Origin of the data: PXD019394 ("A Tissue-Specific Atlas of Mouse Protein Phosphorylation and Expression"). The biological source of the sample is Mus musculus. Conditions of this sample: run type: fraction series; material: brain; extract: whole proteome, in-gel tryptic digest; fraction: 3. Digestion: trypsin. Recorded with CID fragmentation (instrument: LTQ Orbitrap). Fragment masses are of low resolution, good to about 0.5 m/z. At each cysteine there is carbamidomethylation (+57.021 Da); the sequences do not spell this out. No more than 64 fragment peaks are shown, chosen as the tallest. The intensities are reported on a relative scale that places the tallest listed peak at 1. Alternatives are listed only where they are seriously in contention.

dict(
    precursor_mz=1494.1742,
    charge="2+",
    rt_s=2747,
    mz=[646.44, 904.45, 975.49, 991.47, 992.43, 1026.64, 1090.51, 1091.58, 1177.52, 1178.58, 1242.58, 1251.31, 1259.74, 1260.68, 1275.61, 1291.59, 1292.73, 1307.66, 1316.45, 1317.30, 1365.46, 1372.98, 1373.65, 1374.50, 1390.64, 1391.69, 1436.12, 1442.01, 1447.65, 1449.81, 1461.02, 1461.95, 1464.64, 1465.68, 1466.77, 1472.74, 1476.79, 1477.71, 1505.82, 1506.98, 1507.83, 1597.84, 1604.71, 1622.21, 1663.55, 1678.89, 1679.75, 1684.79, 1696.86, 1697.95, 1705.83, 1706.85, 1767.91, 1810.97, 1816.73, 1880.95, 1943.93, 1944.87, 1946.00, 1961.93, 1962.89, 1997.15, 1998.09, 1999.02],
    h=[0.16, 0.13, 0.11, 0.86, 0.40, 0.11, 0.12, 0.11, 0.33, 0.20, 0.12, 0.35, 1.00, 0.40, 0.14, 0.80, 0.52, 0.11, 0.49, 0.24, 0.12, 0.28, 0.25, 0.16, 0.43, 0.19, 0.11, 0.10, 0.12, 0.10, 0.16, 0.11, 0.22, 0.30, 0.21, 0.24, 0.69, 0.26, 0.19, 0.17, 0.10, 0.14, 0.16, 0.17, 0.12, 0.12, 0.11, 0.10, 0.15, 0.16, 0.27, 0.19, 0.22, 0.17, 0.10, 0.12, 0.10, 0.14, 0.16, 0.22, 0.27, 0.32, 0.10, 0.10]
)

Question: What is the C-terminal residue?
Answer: Arginine (R)

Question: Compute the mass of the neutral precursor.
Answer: Result 2986.334 Da; calc: (m/z − 1.00728) × 2.

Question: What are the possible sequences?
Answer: LENLPDTQDQQTVDVNSVSEENENNR
Confidence in the match: very high, 99%

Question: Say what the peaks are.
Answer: y5+ 646.44, y7+ 904.45, y8+ 991.47, y8+ iso1 992.43, b9+ 1026.64, y9+ 1090.51, y10+ 1177.52, y10+ iso1 1178.58, y22++ 1259.74, y11+ 1291.59, y11+ iso1 1292.73, y23++ 1316.45, y12+ 1390.64, y12+ iso1 1391.69, b13-NH3+ 1465.68, b13-NH3+ iso1 1466.77, y13+ 1505.82, y13+ iso1 1506.98, b14+ 1597.84, y14+ 1604.71, b15-H2O+ 1678.89, b15-H2O+ iso1 1679.75, b15+ 1696.86, b15+ iso1 1697.95, y15+ 1705.83, y15+ iso1 1706.85, b16+ 1810.97, b17-NH3+ 1880.95, y17-H2O+ 1943.93, y17-NH3+ 1944.87, y17-NH3+ iso1 1946.00, y17+ 1961.93, y17+ iso1 1962.89, b18+ 1997.15, b18+ iso1 1998.09